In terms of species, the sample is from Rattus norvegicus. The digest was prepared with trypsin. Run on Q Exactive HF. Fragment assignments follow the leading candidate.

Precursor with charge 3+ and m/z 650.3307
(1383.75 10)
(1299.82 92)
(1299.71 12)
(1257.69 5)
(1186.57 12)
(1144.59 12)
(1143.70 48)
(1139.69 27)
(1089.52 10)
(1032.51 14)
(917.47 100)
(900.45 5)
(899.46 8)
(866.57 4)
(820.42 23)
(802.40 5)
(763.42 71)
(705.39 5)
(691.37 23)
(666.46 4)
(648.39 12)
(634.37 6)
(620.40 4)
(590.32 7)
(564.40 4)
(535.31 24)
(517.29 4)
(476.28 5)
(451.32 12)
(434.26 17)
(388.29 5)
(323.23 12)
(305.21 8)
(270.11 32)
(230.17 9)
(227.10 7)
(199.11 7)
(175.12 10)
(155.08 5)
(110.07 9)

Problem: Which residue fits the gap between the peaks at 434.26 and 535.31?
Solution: Delta = 101.05; match: threonine (T) (residue mass 101.05).

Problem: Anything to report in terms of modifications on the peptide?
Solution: Yes. On the peptide: a TMTpro tag on the N-terminus.

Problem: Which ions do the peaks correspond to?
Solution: y1 +R (175.12), y4 +STI (476.28), y5 +N (590.32), y6 +T (691.37), y7 +E (820.42), y8 +P (917.47), y10 +GD (1089.52), y11 +P (1186.57), b1 +(+304.21)-E (434.26), b2 +T (535.31), b3 +L (648.39), b4 +D (763.42), b7 +PGD (1032.51), y7-H2O (802.40), y8-H2O (899.46), y8-NH3 (900.45), b2-H2O (517.29), a3 (620.40), int. PG (155.08), int. PE-CO (199.11), int. PE (227.10), int. DPG (270.11), whole tag (305.21)

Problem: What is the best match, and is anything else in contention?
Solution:
1. (+304.21)-ETLDPGDPETNSTIR, 99%

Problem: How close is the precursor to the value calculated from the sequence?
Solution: Against the calculated m/z of 650.3309, the error is -0.4 ppm.

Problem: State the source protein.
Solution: Pre-mRNA-processing factor 39 (Prpf39, D4A5S9), residues 172 to 186 (other genes whose proteins hold it: 1).